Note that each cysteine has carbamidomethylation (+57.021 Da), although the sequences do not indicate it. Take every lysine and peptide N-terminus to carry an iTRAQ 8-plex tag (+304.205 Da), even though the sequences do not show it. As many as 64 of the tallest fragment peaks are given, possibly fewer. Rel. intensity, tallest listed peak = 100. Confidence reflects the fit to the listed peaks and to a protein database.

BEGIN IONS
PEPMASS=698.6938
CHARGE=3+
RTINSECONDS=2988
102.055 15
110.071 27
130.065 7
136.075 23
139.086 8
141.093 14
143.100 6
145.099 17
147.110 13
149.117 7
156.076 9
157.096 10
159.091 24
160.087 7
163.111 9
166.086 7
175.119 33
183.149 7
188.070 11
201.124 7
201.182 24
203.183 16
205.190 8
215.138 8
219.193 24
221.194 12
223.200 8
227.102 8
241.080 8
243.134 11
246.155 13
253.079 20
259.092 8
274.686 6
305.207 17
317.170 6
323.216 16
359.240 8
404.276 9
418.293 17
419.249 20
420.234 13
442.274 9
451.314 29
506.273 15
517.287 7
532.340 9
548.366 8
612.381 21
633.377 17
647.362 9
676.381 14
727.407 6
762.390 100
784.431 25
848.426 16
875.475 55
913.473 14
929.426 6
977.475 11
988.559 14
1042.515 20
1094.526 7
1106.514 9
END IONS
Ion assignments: 175.119 is y1; 246.155 is y2; 359.240 is y3; 506.273 is y4; 676.381 is y6; 848.426 is y8; 977.475 is y9; 1106.514 is y10; 419.249 is b1; 532.340 is b2; 647.362 is b3; 762.390 is b4; 875.475 is b5; 988.559 is b6; 442.274 is y4-CH4SO; 612.381 is y6-CH4SO; 727.407 is y7-CH4SO; 784.431 is y8-CH4SO; 913.473 is y9-CH4SO; 1042.515 is y10-CH4SO; 102.055 is immonium E
Putative peptide: NIDDIIEEGDGIM(ox)IAR
Estimated probability: 0.99
Also possible: none found
Chemical formula: C81[13C]7H148N23[15N]O32S; Intensity explained: 45%; Bond coverage: 13 of 15; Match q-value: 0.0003; Observed mass: 2093.060 Da; Stretches of unproven order: G9-D10, G11-I12

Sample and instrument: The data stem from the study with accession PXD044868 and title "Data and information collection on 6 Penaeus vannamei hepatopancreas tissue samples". Sample from Penaeus vannamei. Recorded for this sample: material: hepatopancreas; treatment: white spot syndrome virus infection; time: 12 h post infection. Proteins were digested with trypsin. The peptides were measured on Q Exactive HF.